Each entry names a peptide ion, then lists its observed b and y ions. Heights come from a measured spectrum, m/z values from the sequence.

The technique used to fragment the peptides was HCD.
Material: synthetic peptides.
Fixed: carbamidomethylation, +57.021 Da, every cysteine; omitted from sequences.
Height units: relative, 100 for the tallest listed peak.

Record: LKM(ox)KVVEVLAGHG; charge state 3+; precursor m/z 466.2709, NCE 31
213.098	45	y2+
227.624	19	y5++
242.186	21	b2+
270.120	38	y3+
308.696	20	b5++
341.157	94	y4+
358.230	30	b6++
422.752	30	b7++
454.241	100	y5+
472.286	23	b8++
517.317	8	b4+
528.828	10	b9++
553.309	70	y6+
578.313	58	y11++
616.385	21	b5+
642.361	32	y12++
682.352	51	y7+
715.453	16	b6+
781.420	29	y8+
844.496	15	b7+
880.489	15	y9+
943.565	13	b8+

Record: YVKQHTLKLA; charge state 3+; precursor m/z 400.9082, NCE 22
203.139	6	y2+
263.139	16	b2+
273.186	3	y5++
328.679	14	b5++
331.234	5	y3+
341.716	3	y6++
379.203	8	b6++
405.745	3	y7++
435.745	2	b7++
444.318	9	y4+
469.793	100	y8++
499.793	15	b8++
519.327	52	y9++
545.366	13	y5+
556.335	16	b9++
656.352	3	b5+
682.425	4	y6+
810.483	2	y7+
870.483	2	b7+

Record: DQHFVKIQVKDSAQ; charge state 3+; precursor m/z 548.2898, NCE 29
147.076	100	y1+
218.114	9	y2+
244.093	19	b2+
305.146	2	y3+
378.195	2	b6++
381.152	31	b3+
388.201	1	y7++
420.173	1	y4+
434.737	7	b7++
444.743	3	y8++
498.767	3	b8++
508.790	10	y9++
528.220	15	b4+
558.325	7	y10++
612.348	2	b10++
627.289	10	b5+
631.859	17	y11++
647.336	11	y6+
669.862	3	b11++
700.388	24	y12++
713.378	3	b12++
748.896	13	b13++
755.383	4	b6+
775.394	8	y7+
868.468	2	b7+
888.479	4	y8+
996.526	2	b8+
1016.573	2	y9+
1095.595	3	b9+
1115.642	2	y10+

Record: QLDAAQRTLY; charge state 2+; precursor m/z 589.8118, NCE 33
182.081	38	y1+
242.150	11	b2+
295.165	4	y2+
357.177	5	b3+
428.214	4	b4+
442.733	2	b8++
499.275	10	b9++
552.314	15	y4+
680.373	37	y5+
751.410	50	y6+
783.411	2	b7+
822.447	45	y7+
884.458	2	b8+
937.474	100	y8+
997.543	4	b9+
1050.558	11	y9+